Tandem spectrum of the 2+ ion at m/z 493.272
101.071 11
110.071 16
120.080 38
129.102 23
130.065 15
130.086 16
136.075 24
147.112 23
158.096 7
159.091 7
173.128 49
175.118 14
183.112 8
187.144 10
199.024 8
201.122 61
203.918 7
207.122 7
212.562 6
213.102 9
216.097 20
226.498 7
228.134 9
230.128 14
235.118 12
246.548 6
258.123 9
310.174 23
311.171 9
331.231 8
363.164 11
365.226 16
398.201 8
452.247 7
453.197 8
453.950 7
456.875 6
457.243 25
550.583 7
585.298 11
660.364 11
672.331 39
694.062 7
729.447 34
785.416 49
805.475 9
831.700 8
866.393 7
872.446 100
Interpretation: ISLSQFYK - 99%
Modifications: none | Formula: C47H72N10O13 | Calculated mass: 984.5280 Da | Explained intensity: 63% | Precursor neutral mass: 984.529 Da | Stretches of unproven order: none
Identified fragments: 147.112 (y1), 310.174 (y2), 457.243 (y3), 585.298 (y4), 672.331 (y5), 785.416 (y6), 872.446 (y7), 201.122 (b2), 129.102 (y1-H2O), 130.086 (y1-NH3), 183.112 (b2-H2O), 173.128 (a2), 216.097 (SQ internal), 363.164 (SQF internal), 101.071 (immonium Q), 120.080 (immonium F), 136.075 (immonium Y)

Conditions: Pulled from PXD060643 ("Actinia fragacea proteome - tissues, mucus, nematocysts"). Organism(s): Actinia fragacea. Digestion of the proteins employed trypsin. The measurements were made on Q Exactive HF.